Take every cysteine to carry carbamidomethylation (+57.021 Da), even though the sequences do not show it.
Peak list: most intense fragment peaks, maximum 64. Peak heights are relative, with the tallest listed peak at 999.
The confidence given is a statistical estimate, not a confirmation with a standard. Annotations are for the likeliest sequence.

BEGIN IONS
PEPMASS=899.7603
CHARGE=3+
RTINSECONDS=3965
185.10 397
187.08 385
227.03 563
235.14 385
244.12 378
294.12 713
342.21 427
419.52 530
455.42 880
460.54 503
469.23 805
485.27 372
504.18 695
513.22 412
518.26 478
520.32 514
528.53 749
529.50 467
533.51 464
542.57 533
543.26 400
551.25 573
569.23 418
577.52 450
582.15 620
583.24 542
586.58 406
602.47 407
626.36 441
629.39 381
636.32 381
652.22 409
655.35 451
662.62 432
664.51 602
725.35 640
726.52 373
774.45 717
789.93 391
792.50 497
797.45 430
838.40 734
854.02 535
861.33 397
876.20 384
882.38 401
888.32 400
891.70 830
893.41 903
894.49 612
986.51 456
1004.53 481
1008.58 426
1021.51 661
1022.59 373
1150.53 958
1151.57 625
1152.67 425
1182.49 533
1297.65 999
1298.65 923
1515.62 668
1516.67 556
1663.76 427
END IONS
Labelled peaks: 294.12 y2+ +FK, 551.25 y4+ +QE, 792.50 y6+ +QI, 893.41 y7+ +T, 1021.51 y8+ +Q, 1150.53 y9+ +E, 1297.65 y10+ +F, 1515.62 y12+ +SM, 655.35 b7+, 518.26 b10++ +S[Phospho]NV, 1182.49 b11+ +F, 774.45 b14++ +SMF, 838.40 b9-H3PO4+, 725.35 b14-H3PO4++, 789.93 b15-H3PO4++, 854.02 b16-H3PO4++, 894.49 y7+ M+1, 1022.59 y8+ M+1, 1151.57 y9+ M+1, 1298.65 y10+ M+1, 1516.67 y12+ M+1
Candidates: {"KRAGGANS[Phospho]NVFSMFEQTQIQEFK": "85%"}
Modifications: phosphorylation on S8; Theoretical neutral mass: 2696.2418 Da; Share of listed intensity explained: 39%; Backbone bonds with an ion: 10 of 22; Protein match: Myosin regulatory light chain 2, ventricular/cardiac muscle isoform (MYL2, P10916); Organism: Homo sapiens; Order taken from the database: K1-N7, S8-V10, S12-M13, Q18-I19, Q20-E21, F22-K23

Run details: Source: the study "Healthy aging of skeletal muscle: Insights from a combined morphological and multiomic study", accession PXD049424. Sample source (organism): Homo sapiens. The sample: material: skeletal muscle biopsy; clinical group: healthy (no neuromuscular disorder); extract: whole tissue protein lysate, tryptic digest. The protease here was trypsin. Which instrument and fragmentation? Orbitrap Fusion Lumos and HCD. The fragment scans are low resolution (about ±0.5 m/z).